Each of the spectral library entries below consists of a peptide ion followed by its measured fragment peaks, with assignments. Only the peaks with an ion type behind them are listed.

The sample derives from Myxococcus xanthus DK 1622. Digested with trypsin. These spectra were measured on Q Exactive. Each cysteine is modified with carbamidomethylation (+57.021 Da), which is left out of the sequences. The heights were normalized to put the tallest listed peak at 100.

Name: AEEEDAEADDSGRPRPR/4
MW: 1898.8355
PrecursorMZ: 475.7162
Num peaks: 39
157.109 7 y(1)-H2O
159.077 12 int(DA-CO)
173.092 100 a(2)
175.119 7 y(1)
187.072 9 int(DA)
201.087 57 b(2)
231.098 21 int(EE-CO)
241.082 36 int(EE-H2O)
245.077 7 int(ED)
259.092 10 int(EE)
272.172 6 y(2)
275.832 9 y(7)^3
298.103 5 int(EDA-H2O)
314.173 7 y(8)^3
316.113 7 int(EDA)
376.194 12 y(10)^3
404.731 12 y(7)-NH3^2
413.247 43 y(7)^2
419.210 6 y(11)^3
442.889 16 y(12)^3
462.247 10 y(8)-NH3^2
470.757 33 y(8)^2
481.230 12 y(13)^3
519.759 8 y(9)-NH3^2
524.242 5 y(14)^3
528.270 14 y(9)^2
554.785 8 y(10)-H2O^2
555.276 19 y(10)-NH3^2
563.789 53 y(10)^2
619.306 14 y(11)-H2O^2
619.800 16 y(11)-NH3^2
628.311 33 y(11)^2
654.828 5 y(12)-H2O^2
655.320 9 y(12)-NH3^2
663.829 26 y(12)^2
712.337 9 y(13)-H2O^2
712.835 11 y(13)-NH3^2
721.343 23 y(13)^2
785.863 6 y(14)^2
Probability correct: 99%

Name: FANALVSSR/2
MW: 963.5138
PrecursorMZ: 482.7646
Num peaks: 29
72.082 6 imm. V
86.097 18 imm. L/I
87.056 11 imm. N
112.087 2 imm. R-NH3
120.081 100 imm. F
158.092 8 y(1)-NH3
169.097 7 int(VS-H2O)
175.119 10 y(1)
186.087 8 int(AN)
187.108 1 int(VS)
191.118 34 a(2)
219.113 19 b(2)
245.125 2 y(2)-NH3
257.124 4 int(ANA)
262.151 3 y(2)
299.172 5 int(NAL)
332.158 3 y(3)-NH3
333.156 11 b(3)
349.183 12 y(3)
398.241 1 int(NALV)
404.192 4 b(4)
431.227 2 y(4)-NH3
448.252 27 y(4)
561.337 22 y(5)
632.372 12 y(6)
729.392 4 y(7)-NH3
746.415 26 y(7)
800.430 3 y(8)-NH3
817.453 9 y(8)
Probability correct: 99%